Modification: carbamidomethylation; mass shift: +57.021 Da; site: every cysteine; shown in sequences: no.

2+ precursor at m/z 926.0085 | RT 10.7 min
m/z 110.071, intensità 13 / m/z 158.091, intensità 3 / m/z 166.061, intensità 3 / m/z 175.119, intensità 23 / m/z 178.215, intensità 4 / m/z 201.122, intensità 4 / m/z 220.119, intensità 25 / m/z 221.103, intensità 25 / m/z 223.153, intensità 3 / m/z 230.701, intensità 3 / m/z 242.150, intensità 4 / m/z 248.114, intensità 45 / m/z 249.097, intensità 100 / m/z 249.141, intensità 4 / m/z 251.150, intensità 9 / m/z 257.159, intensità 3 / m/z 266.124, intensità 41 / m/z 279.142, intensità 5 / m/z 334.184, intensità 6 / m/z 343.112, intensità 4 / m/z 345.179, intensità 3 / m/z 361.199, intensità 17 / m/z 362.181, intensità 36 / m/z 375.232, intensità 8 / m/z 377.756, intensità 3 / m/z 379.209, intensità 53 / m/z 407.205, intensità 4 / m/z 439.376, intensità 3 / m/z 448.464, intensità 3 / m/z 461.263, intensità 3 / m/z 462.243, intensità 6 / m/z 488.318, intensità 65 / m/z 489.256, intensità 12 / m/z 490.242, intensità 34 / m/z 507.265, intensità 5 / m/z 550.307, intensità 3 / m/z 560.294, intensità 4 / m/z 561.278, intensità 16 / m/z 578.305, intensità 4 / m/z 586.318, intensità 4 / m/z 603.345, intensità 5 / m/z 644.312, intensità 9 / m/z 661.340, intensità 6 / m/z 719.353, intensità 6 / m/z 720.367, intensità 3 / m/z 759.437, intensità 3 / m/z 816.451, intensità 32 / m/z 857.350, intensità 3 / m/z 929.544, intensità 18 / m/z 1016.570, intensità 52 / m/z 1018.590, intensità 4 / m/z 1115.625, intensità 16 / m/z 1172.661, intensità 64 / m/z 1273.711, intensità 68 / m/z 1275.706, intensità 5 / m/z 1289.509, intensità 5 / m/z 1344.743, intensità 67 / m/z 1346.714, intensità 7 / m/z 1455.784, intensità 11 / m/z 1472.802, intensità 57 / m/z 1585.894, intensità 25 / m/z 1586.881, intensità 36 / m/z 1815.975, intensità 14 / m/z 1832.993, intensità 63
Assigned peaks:
y1 +R	175.12
y3 +TV	375.23
y4 +L	488.32
y5 +D	603.35
y7 +GV	759.44
y8 +G	816.45
y9 +L	929.54
y10 +S	1016.57
y11 +V	1115.63
y12 +G	1172.66
y13 +T	1273.71
y14 +A	1344.74
y15 +Q	1472.80
y16 +L	1585.89
b2 +QH	266.12
b3 +L	379.21
b4 +Q	507.27
b5 +A	578.31
y1-NH3	158.09
y2-NH3	257.16
y5-NH3	586.32
y15-NH3	1455.78
b2-H2O	248.11
b2-NH3	249.10
b3-H2O	361.20
b3-NH3	362.18
b4-H2O	489.26
b4-NH3	490.24
b5-H2O	560.29
b5-NH3	561.28
b6-H2O	661.34
b7-NH3	719.35
a5	550.31
int SL	201.12
int HL-CO	223.15
int LQ	242.15
int HL	251.15
imm H	110.07
Assignment: QHLQATGVSLGGVDLTVR
Conf.: secure, 99%
Molecular formula: C79H135N25O26 | Mass error: +0.8 ppm | Intensity explained: 79% | Cleavages seen: 14 of 17 | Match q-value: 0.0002 | Neutral mass: 1850.002 Da | Order not shown by the fragments: Q1-H2, G12-V13, T16-V17

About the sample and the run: Protein digestion was performed with trypsin. Which instrument? Orbitrap Fusion Lumos.